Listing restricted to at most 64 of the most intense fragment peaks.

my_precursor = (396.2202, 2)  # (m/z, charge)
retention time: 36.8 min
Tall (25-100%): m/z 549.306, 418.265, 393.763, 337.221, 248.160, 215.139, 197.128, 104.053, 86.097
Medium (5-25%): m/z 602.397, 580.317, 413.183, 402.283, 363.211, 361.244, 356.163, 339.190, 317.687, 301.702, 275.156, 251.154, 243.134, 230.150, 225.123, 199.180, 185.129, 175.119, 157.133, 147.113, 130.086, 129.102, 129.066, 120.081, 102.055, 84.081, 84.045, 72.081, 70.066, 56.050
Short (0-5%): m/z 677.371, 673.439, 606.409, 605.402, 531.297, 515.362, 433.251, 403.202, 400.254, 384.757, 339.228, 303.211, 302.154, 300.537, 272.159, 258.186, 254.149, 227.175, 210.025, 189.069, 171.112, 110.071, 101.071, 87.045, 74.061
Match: EIMGLTK [99%]
Modified residues: none
Matched intensity: 64%
Backbone bonds with an ion: 5 of 6
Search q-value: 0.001
From protein: Zinc finger protein 383 (ZNF383, Q8NA42)
Residues the ladder does not order: E1-I2
Annotated peaks: y1 +K = 147.11 | y2 +T = 248.16 | y3 +L = 361.24 | y4 +G = 418.27 | y5 +M = 549.31 | y5^2+ = 275.16 | b2 +EI = 243.13 | y1-H2O = 129.10 | y1-NH3 = 130.09 | y2-H2O = 230.15 | y4-H2O = 400.25 | y5-H2O = 531.30 | b2-H2O = 225.12 | b3-H2O = 356.16 | b4-H2O = 413.18 | a1 = 102.06 | a2 = 215.14 | internal-GL = 171.11 | internal-MG = 189.07 | internal-GLT-H2O = 254.15 | internal-GLT = 272.16 | internal-IMG = 302.15 | internal-MGLT = 403.20 | imm T = 74.06 | imm E-H2O = 84.05 | imm K-NH3 = 84.08 | imm L/I = 86.10 | imm M = 104.05

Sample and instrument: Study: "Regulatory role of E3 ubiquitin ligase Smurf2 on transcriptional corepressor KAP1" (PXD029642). The sample is from Homo sapiens. Conditions of this sample: strain: HEK293T; material: cells; genotype: FLAG-KAP1 overexpression. The proteins had been digested by trypsin. Instrument used: Q Exactive. Fragmentation used: HCD.